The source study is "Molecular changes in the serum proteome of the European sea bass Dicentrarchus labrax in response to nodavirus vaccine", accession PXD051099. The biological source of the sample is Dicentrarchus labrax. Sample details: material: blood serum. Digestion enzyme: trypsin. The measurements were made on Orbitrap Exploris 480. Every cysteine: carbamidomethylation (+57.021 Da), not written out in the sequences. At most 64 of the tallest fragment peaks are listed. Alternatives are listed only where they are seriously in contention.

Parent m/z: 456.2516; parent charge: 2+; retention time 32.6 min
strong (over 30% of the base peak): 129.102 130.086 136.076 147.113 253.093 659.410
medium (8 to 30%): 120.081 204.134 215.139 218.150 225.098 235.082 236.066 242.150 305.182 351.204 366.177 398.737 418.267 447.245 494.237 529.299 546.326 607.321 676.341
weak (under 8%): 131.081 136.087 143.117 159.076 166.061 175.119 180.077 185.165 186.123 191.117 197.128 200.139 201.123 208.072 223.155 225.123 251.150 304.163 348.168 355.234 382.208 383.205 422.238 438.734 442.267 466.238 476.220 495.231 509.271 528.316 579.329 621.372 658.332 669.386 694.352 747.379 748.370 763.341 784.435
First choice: DHLQLSAK
Confidence: 0.99
Modifications: none
Theoretical neutral mass: 910.4872 Da
Share of listed intensity explained: 75%
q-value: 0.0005
Measured neutral mass: 910.489 Da
Termini: one end was not made by the enzyme
Order not fixed by the main ion series: none
Labelled peaks: 129.102 y1-H2O, 130.086 y1-NH3, 131.081 SA-CO internal, 147.113 y1, 159.076 SA internal, 200.139 y2-H2O, 201.123 y2-NH3, 218.150 y2, 223.155 HL-CO internal, 225.098 a2, 235.082 b2-H2O, 242.150 LQ internal, 251.150 HL internal, 253.093 b2, 304.163 b5²⁺, 305.182 y3, 348.168 b3-H2O, 355.234 LQL internal, 366.177 b3, 398.737 y7²⁺, 418.267 y4, 442.267 LQLS internal, 447.245 prec-H2O²⁺, 466.238 a4, 494.237 b4, 528.316 y5-H2O, 529.299 y5-NH3, 546.326 y5, 579.329 a5, 607.321 b5, 659.410 y6, 676.341 b6-H2O, 694.352 b6, 747.379 b7-H2O, 748.370 b7-NH3